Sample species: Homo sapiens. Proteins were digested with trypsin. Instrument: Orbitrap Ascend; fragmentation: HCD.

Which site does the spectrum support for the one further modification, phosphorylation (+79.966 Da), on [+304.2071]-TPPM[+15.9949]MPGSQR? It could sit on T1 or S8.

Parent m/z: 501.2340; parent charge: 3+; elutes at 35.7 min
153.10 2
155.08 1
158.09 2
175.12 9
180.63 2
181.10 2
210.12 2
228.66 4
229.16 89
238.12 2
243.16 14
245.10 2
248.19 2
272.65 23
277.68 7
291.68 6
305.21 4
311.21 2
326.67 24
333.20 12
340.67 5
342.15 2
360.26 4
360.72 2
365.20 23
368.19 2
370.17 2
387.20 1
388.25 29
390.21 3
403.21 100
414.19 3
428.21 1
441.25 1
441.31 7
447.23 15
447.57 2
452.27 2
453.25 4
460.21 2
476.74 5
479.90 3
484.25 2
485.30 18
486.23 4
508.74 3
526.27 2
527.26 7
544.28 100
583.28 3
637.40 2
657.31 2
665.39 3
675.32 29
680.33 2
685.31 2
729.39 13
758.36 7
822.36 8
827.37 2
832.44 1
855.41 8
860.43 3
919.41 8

Site assignment: T1 ([+304.2071]-T[+79.9663]PPM[+15.9949]MPGSQR). Agreement with y5++ at 272.65, y5 at 544.28 and y6 at 675.32 is found for T1 but not for S8.

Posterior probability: 99%
Peak identities: 158.09: y1-NH3; 175.12: y1; 272.65: y5++; 305.21: intact tag; 342.15: int. PPM[+15.9949]; 370.17: int. PGSQ; 390.21: y3; 428.21: y8-CH4SO++; 447.23: y4; 460.21: y8++; 476.74: y9-CH4SO++; 479.90: prec-CH4SO+++; 485.30: b2-H3PO4; 486.23: b1; 508.74: y9++; 526.27: y5-H2O; 527.26: y5-NH3; 544.28: y5; 583.28: b2; 657.31: y6-H2O; 675.32: y6; 680.33: b3; 729.39: b4-H3PO4; 758.36: y7-CH4SO; 822.36: y7; 827.37: b4; 855.41: y8-CH4SO; 860.43: b5-H3PO4; 919.41: y8